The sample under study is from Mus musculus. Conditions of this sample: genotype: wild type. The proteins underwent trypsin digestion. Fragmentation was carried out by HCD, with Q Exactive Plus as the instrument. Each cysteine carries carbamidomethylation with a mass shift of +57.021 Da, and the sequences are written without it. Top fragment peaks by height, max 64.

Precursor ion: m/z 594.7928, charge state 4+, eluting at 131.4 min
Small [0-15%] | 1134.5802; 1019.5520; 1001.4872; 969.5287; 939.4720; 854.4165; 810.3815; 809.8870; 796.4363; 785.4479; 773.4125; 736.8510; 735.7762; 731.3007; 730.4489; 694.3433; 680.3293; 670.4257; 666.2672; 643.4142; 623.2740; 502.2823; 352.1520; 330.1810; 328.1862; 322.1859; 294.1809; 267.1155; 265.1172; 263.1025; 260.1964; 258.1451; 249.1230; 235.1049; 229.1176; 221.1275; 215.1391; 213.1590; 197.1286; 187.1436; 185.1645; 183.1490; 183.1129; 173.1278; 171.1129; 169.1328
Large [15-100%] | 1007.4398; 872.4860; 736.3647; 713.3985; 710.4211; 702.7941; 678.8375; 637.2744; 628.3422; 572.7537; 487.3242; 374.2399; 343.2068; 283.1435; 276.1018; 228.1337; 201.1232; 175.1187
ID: [Acetyl]-TREGNDLYHEM[Oxidation]IESGVINLK (30%); or [Acetyl]-TREGNDLYH[Oxidation]EMIESGVINLK (5%)
These differ only in where the modification sits.
Peak labels for the leading candidate:
235.1049 b4-NH3²⁺
260.1964 y2
283.1435 b2-NH3
374.2399 y3
487.3242 y4
643.4142 y6
702.7941 b11²⁺
730.4489 y7
810.3815 b7-H2O